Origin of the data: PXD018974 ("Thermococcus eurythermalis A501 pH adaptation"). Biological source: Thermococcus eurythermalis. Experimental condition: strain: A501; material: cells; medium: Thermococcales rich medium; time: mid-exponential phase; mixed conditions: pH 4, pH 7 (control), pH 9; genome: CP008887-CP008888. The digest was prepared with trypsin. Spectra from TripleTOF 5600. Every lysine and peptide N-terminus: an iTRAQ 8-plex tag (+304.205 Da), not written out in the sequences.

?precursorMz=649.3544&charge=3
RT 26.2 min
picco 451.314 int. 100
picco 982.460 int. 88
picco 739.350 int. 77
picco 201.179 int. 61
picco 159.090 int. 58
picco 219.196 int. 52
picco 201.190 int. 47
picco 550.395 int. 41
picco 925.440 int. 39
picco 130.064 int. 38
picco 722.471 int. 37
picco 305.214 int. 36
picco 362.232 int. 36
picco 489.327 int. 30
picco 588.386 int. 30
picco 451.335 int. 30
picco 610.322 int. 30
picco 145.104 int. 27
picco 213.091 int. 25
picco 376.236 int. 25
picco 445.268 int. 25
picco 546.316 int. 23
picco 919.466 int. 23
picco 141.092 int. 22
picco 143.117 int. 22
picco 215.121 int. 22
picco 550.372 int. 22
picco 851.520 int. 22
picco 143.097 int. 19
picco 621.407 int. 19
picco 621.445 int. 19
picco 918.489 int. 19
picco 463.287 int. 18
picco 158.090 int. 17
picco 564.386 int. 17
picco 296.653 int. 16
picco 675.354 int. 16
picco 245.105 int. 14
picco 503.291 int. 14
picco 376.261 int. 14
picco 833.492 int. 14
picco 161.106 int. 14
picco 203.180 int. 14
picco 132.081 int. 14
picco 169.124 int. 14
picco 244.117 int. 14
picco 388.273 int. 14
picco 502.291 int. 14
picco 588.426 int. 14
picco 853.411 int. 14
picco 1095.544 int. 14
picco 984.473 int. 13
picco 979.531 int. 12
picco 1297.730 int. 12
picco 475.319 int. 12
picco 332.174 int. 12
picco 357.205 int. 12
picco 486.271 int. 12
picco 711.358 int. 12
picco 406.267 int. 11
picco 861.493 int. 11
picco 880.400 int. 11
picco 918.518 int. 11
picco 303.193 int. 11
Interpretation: GTM(+15.99)EWGIETAVK
Probability correct: 99%
Competing matches: n/a
PTMs: oxidation on M3
Precursor mass error: -1.4 ppm
Intensity explained: 45%
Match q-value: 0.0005
From protein: Phosphomethylpyrimidine kinase (TEU_09500, A0A097QVP5)
Residues: 376-387
Organism: Thermococcus eurythermalis
Precursor neutral mass: 1945.041 Da
Order not fixed by the main ion series: none
Matched peaks: y1 (451.314) | y2 (550.395) | y3 (621.407) | y4 (722.471) | y5 (851.520) | b1 (362.232) | b2 (463.287) | b3 (610.322) | b4 (739.350) | b5 (925.440) | b6 (982.460) | b7 (1095.544) | y5-H2O (833.492) | y7-H2O 2+ (502.291) | b2-H2O (445.268) | b3-CH4SO (546.316) | b4-CH4SO (675.354) | a4 (711.358) | imm W (159.090) | tag ion (305.214)